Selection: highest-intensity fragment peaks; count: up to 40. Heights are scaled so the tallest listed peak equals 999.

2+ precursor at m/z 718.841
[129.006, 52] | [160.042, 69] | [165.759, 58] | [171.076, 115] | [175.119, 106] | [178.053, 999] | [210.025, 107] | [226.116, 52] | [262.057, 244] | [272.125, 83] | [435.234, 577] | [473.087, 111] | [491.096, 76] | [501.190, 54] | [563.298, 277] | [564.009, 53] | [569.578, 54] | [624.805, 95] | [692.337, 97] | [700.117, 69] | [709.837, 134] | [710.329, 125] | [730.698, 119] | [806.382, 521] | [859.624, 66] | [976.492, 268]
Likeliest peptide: STTGNGINEQPYR (secure)
Elemental formula: C59H93N19O23
Calculated mass: 1435.6692 Da
Explained intensity: 54%
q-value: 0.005
Peaks accounted for: 435.234 (y3); 806.382 (y6); 563.298 (y4); 976.492 (y8); 709.837 (p-18^2); 710.329 (p-17^2); 171.076 (b2-18); 175.119 (y1); 692.337 (y5); 624.805 (y11^2); 272.125 (b3-18); 501.190 (b6-17)

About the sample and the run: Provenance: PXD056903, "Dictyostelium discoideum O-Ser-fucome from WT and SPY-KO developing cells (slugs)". Derived from Dictyostelium discoideum. Protein digestion was performed with trypsin. Instrument used: Q Exactive Plus. Fragmentation used: HCD.